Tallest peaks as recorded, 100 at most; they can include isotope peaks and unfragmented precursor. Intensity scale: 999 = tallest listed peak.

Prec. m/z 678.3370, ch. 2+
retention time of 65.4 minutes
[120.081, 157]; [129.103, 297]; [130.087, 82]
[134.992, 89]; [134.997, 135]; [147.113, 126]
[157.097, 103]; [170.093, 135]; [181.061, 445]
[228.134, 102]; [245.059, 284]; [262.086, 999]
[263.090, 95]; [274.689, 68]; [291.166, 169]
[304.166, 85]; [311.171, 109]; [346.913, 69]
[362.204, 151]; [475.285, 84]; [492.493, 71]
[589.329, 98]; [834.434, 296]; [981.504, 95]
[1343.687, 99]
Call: NM[Oxidation]LFSGTNIASGK (0.99)
Modified residues: oxidation on M2 | Calculated monoisotopic mass: 1354.6551 Da | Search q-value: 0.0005 | Organism: Mus musculus
Interpreted peaks: 120.081: immonium F, 129.103: y1-H2O, 130.087: y1-NH3, 147.113: y1, 228.134: int NI, 245.059: b2-NH3, 262.086: b2, 263.090: b2 isotope, 291.166: y3, 311.171: b3-CH4SO, 362.204: y4, 475.285: y5, 589.329: y6, 834.434: y9, 981.504: y10

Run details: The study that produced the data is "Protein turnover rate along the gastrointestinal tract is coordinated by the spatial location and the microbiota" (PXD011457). Source organism: Mus musculus. Recorded for this sample: fraction: SAX fraction pH 11. Cleavage enzyme: trypsin. Precursors were fragmented using HCD.